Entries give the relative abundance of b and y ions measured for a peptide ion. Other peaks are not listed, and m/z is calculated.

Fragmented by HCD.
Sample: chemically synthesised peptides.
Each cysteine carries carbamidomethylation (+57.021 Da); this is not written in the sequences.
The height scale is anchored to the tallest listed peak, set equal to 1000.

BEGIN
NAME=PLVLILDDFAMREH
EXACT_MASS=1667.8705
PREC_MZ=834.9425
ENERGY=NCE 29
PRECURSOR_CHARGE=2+
#m/z,int,Annotation
156.077,830,y1
211.144,780,b2
310.213,820,b3
423.297,810,b4
536.381,330,b5
572.261,160,y4
729.874,240,y12^2+
790.366,260,y6
905.393,270,y7
1020.420,530,y8
1133.504,1000,y9
1246.589,430,y10
1359.673,410,y11
1458.741,150,y12
END

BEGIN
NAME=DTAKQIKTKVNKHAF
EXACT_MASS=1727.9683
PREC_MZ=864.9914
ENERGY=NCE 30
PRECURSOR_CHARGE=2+
#m/z,int,Annotation
374.182,600,y3
416.214,140,b4
502.277,60,y4
544.273,270,b5
616.320,110,y5
657.357,260,b6
678.404,210,b12^2+
715.389,80,y6
721.436,110,y12^2+
746.933,340,b13^2+
756.954,90,y13^2+
782.452,1000,b14^2+
785.452,50,b7
807.478,290,y14^2+
843.484,150,y7
886.499,50,b8
944.531,190,y8
1014.594,90,b9
1072.626,320,y9
1113.663,110,b10
1185.710,180,y10
1227.706,60,b11
1313.769,160,y11
1355.801,280,b12
END

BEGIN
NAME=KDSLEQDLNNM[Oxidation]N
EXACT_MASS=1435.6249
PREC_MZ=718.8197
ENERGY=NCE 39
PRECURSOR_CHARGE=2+
#m/z,int,Annotation
133.061,500,y1
244.129,979,b2
280.096,1000,y2
331.161,333,b3
351.177,42,b6^2+
394.139,292,y3
408.690,52,b7^2+
444.245,344,b4
508.182,52,y4
522.254,31,b9^2+
573.288,510,b5
579.275,62,b10^2+
701.346,302,b6
816.373,823,b7
929.457,250,b8
1043.500,219,b9
1157.543,94,b10
END